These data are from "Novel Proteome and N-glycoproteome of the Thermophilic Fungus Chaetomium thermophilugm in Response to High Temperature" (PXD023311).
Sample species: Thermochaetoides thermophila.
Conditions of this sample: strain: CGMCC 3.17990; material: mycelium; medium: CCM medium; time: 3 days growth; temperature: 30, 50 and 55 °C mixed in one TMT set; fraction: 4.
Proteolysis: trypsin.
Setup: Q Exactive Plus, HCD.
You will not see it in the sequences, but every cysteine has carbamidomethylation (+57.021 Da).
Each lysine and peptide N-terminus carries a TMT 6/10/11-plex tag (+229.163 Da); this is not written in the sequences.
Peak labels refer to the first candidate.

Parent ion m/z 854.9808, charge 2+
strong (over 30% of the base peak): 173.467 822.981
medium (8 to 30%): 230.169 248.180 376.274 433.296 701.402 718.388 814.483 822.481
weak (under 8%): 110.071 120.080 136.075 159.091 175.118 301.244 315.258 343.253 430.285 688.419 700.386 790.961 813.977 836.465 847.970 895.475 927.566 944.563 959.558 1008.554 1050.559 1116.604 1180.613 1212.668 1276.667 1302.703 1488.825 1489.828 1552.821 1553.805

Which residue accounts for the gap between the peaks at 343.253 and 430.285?
They sit 87.032 apart, and that matches serine (S) (residue mass 87.032).

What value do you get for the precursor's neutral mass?
1707.947 Da, i.e. (m/z − 1.00728) × 2.

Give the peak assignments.
y1 at 376.274; y2 at 433.296; y6 at 895.475; y7 at 1008.554; y9 at 1180.613; b1 at 343.253; b2 at 430.285; b5 at 701.402; b6 at 814.483; b7 at 927.566; b10 at 1276.667; y5-CH4SO at 718.388; y7-CH4SO at 944.563; y9-CH4SO at 1116.604; y11-CH4SO at 1302.703; b10-CH4SO at 1212.668; a1 at 315.258; prec-CH4SO^2 at 822.981; intact tag at 230.169

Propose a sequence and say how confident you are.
{"LSVGDIISM(ox)DGK": "99%"}

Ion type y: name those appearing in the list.
y1, y2, y6, y7 and y9.

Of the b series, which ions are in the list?
b1, b2, b5, b6, b7 and b10.